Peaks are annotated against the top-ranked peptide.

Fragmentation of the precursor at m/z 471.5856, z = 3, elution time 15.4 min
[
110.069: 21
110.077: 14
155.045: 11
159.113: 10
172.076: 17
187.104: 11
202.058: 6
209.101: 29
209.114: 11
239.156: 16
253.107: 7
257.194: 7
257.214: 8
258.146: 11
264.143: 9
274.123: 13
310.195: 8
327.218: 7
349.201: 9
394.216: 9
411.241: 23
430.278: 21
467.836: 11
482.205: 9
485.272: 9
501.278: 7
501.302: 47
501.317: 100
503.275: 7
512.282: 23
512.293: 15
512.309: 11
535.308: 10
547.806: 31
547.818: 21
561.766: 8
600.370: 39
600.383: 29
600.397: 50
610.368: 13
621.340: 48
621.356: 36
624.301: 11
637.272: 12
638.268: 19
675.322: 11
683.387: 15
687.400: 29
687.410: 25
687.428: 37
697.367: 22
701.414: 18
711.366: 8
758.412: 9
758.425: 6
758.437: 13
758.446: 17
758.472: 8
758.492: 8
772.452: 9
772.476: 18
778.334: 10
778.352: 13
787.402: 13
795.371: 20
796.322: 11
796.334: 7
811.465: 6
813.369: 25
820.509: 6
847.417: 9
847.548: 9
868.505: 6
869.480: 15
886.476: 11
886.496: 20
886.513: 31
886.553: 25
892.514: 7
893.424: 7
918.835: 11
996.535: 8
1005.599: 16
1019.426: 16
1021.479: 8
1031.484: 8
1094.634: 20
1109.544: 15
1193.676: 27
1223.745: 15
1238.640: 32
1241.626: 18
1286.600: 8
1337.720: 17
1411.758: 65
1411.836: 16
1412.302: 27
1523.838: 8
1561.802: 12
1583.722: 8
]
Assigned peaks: 430.278 = y4; 501.317 = y5; 600.383 = y6; 687.410 = y7; 758.446 = y8; 886.513 = y9; 512.293 = y10++; 547.806 = y11++; 621.340 = y12++; 813.369 = b8; 1238.640 = b12; 1337.720 = b13; 868.505 = y9-H2O; 869.480 = y9-NH3; 503.275 = y10-H2O++; 155.045 = b2-NH3; 637.272 = b6-H2O; 638.268 = b6-NH3; 796.334 = b8-NH3; 561.766 = b11-NH3++; 258.146 = int. ASV; 110.069 = imm H
Best hit: GNFAHQASVARVVG - 0.99
Molecular formula: C61H97N21O18
Cleavages seen: 11 of 13
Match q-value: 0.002
Source protein: Tripeptidyl-peptidase 1 (TPP1, O14773)
Order not fixed by the main ion series: G1-N2, R11-V12

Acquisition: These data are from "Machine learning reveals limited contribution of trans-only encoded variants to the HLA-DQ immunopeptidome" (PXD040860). Biological source: Homo sapiens. Recorded for this sample: run type: fraction series; strain: IHW09043; material: HLA-homozygous B lymphoblastoid cells; medium: RPMI with 15% fetal bovine serum and sodium pyruvate; extract: HLA-DQ-bound peptides (SPVL3 antibody affinity eluate); fraction: RP-HPLC fraction 18. The peptides went into the measurement without being digested by a protease. Spectrometer: TripleTOF 5600.